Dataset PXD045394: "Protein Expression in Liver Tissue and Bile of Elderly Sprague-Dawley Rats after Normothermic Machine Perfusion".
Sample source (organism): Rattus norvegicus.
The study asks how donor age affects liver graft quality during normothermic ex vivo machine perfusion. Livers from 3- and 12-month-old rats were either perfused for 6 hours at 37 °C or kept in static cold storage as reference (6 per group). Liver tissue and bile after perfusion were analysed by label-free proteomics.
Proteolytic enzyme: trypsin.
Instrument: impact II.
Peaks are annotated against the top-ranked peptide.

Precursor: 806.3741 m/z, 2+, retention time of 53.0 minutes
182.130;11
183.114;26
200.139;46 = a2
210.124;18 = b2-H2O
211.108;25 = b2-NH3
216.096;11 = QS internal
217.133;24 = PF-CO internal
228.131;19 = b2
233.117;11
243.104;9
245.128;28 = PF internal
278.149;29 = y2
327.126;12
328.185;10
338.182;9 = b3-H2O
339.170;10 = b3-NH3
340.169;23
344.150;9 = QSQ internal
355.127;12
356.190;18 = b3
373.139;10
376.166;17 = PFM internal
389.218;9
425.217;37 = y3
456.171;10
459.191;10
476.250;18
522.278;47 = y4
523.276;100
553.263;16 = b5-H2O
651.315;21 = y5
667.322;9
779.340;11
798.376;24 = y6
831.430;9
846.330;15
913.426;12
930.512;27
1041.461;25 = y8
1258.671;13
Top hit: QVQSQENFEPFMK
Confidence: 99%
PTMs: none
Chemical formula: C71H106N18O23S
Precursor mass error: -3.9 ppm
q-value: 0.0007
Species: Rattus norvegicus